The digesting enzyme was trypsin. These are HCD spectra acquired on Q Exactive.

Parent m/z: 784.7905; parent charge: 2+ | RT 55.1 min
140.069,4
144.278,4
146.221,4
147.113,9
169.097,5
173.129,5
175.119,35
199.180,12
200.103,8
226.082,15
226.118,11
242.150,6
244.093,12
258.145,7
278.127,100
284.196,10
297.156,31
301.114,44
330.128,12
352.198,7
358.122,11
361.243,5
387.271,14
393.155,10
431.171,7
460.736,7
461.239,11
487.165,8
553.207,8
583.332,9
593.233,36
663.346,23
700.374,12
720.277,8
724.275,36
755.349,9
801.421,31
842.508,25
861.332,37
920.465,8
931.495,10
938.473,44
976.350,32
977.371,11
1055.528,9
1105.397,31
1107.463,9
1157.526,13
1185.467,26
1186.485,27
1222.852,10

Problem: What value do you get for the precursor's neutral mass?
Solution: First m/z − 1.00728, then × 2: 1567.566 Da.

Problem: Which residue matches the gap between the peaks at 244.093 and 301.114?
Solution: That is a gap of 57.021, so it matches glycine (G) (residue mass 57.021).

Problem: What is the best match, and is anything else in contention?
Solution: (+42.01)-SNGYEDHMAEDCR
Estimated confidence: 99%
Alternative assignments: none in contention

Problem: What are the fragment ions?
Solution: 278.127 -> y2, 301.114 -> b3, 861.332 -> y7, 724.275 -> y6, 593.233 -> y5, 175.119 -> y1, 976.350 -> b8, 1105.397 -> y9, 226.082 -> b2-H2O, 244.093 -> b2, 393.155 -> y3, 720.277 -> y12²⁺, 553.207 -> y9²⁺, 431.171 -> y7²⁺

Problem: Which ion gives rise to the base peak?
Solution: Identity of m/z 278.127: y2 - the last 2 residues (CR), charge 1+.

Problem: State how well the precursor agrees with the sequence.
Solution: Error -0.2 ppm vs. calculated m/z 784.7907.

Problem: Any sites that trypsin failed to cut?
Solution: No.